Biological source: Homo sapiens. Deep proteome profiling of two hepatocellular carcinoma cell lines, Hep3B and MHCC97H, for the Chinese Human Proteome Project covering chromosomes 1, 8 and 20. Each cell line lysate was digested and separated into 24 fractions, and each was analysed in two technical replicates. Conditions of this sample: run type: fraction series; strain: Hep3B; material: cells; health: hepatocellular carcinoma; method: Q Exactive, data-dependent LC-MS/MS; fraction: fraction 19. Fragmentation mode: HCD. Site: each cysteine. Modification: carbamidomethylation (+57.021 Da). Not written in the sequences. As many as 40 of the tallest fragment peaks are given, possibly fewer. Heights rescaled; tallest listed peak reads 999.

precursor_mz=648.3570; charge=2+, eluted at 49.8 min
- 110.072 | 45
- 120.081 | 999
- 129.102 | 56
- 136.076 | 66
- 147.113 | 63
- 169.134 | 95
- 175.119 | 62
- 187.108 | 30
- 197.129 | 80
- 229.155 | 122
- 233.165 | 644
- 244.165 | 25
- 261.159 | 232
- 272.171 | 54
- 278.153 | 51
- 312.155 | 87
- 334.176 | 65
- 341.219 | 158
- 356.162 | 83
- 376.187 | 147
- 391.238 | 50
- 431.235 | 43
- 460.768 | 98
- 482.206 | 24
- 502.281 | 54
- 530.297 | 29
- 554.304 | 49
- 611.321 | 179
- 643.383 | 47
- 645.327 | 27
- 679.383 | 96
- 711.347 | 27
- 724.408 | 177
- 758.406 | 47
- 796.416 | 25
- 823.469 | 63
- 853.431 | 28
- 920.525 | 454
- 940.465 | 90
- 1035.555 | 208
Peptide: FLDPVLGYLMK (confidence 99%)
Mods: none
Chemical formula: C63H98N12O15S
Mass error: -0.1 ppm
Taxon: Homo sapiens
Precursor neutral mass: 1294.699 Da
Ion assignments: 120.081 is imm(F), 129.102 is y1-H2O+, 136.076 is imm(Y), 147.113 is y1+, 169.134 is int. PV-CO, 197.129 is int. PV, 233.165 is a2+, 261.159 is b2+, 278.153 is y2+, 312.155 is int. DPV, 334.176 is int. LGY, 376.187 is b3+, 391.238 is y3+, 460.768 is y8++, 530.297 is int. PVLGY, 554.304 is y4+, 611.321 is y5+, 643.383 is int. PVLGYL, 724.408 is y6+, 823.469 is y7+, 920.525 is y8+, 1035.555 is y9+